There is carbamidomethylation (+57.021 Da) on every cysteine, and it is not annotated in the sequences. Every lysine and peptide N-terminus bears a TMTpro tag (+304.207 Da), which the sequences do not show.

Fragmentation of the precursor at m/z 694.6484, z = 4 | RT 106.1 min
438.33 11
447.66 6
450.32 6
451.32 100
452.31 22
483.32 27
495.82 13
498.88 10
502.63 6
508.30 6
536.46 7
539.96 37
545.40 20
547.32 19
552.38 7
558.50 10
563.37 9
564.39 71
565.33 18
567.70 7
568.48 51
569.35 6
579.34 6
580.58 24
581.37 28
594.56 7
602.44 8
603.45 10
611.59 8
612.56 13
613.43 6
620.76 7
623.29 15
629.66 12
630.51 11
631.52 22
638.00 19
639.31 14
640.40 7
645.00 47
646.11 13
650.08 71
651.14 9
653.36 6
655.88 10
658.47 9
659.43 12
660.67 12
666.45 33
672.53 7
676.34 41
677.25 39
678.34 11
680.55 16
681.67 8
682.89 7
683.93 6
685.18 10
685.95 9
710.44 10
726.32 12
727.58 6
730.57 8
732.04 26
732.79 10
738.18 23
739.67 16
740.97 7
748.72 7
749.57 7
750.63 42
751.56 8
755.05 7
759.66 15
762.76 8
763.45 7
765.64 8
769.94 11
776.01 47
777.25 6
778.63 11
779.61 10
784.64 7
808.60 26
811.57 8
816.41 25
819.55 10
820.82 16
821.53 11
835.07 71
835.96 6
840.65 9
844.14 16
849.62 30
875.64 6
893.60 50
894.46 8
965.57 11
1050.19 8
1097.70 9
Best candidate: ALLYEAIGYSETAVDPTLLK, 99%
Calculated monoisotopic mass: 2774.5603 Da
Precursor mass error: +1.5 ppm
Share of listed intensity explained: 28%
Bond coverage: 12 of 19
Species: Homo sapiens
Measured neutral mass: 2774.564 Da
Order not shown by the fragments: A1-L3, Y4-A6, G8-Y9, S10-T12
Assigned peaks: 451.32 is y1; 452.31 is y1 M+1; 564.39 is y2; 565.33 is y2 M+1; 602.44 is b3; 659.43 is y3-H2O; 739.67 is y11^2; 778.63 is y4; 808.60 is b12^2; 835.07 is b13-H2O^2; 844.14 is b13^2; 849.62 is y13^2; 875.64 is y5; 893.60 is b14^2; 965.57 is b6; 1050.19 is b17^2

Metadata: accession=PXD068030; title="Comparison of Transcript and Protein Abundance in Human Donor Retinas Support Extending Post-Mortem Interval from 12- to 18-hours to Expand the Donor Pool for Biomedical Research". The sample originates from Homo sapiens. Sample conditions: material: retina (macular punch inferior to fovea); mixed in multiplex: post-mortem interval 12 h and 18 h, 7 donors; fraction: high pH fraction 31% acetonitrile. Proteins were digested with trypsin. Acquisition: CID on Orbitrap Eclipse. Low-resolution MS/MS; allow 0.5 m/z on fragment masses.